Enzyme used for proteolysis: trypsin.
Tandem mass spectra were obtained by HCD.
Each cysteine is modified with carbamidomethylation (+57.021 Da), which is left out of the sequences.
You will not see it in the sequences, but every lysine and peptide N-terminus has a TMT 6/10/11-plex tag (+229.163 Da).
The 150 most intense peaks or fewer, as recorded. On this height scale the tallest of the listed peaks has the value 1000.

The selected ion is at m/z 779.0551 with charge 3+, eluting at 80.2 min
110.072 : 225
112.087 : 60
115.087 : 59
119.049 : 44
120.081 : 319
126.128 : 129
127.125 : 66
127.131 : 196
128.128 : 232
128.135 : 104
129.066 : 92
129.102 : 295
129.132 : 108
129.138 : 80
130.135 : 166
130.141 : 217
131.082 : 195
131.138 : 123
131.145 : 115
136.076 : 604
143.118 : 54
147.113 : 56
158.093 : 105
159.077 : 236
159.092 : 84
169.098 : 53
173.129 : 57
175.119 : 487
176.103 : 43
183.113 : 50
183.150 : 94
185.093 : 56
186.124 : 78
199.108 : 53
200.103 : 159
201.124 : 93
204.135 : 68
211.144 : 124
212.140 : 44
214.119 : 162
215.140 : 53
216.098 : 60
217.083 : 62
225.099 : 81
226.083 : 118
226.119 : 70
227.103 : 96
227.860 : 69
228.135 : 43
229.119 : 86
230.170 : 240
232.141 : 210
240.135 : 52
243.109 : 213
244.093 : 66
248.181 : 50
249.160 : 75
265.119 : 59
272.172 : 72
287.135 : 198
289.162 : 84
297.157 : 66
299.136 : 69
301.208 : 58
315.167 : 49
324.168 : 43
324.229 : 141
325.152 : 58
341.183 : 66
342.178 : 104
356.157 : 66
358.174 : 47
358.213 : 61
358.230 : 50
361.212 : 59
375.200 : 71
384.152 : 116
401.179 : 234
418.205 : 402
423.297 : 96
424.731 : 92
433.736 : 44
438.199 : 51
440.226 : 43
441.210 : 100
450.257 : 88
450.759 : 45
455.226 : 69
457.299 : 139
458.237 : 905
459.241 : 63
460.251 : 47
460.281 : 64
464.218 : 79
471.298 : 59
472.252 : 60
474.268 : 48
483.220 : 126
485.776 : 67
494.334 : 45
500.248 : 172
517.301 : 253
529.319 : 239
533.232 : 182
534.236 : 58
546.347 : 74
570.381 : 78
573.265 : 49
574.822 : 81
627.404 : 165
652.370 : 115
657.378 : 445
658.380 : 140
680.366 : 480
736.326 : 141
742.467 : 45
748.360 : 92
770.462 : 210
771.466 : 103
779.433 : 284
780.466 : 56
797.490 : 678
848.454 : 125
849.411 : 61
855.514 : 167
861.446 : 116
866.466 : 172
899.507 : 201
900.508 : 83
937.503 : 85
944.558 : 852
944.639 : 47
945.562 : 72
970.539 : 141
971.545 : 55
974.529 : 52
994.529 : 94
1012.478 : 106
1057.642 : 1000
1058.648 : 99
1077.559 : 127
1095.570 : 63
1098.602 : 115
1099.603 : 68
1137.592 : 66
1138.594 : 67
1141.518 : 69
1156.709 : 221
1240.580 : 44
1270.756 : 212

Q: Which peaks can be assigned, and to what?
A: 112.09 (imm(R-NH3)), 126.13 (reporter ion), 127.13 (reporter ion), 127.13 (reporter ion), 128.13 (reporter ion), 128.14 (reporter ion), 129.13 (reporter ion), 129.14 (reporter ion), 130.14 (reporter ion), 130.14 (reporter ion), 131.14 (reporter ion), 131.15 (reporter ion), 136.08 (imm(Y)), 158.09 (y1-NH3), 175.12 (y1), 216.10 (int(SAG)), 230.17 (whole tag), 232.14 (y2), 287.14 (y5++), 315.17 (int(VSAG)), 361.21 (b1), 440.23 (y4-H2O), 441.21 (y4-NH3), 458.24 (y4), 459.24 (y4 13C), 460.28 (b2), 517.30 (b3), 573.27 (y5), 652.37 (a4), 680.37 (b4), 736.33 (y6), 848.45 (b6-H2O), 849.41 (y7), 866.47 (b6), 937.50 (b7), 994.53 (b8), 1012.48 (y8), 1077.56 (b9-H2O), 1095.57 (b9), 1141.52 (y9), 1240.58 (y10)

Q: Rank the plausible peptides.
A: MVGYVSAGTVEYLYDPEGR
Confidence in the match: confident, 99%

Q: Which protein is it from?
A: Acetyl-CoA carboxylase, isoform A (Acc, A1Z784), residues 551 to 569; it is shared, with other genes numbering 1.

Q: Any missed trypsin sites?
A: None present.

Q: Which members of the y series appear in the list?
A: y1, y2, y4, y5, y6, y7, y8, y9 and y10.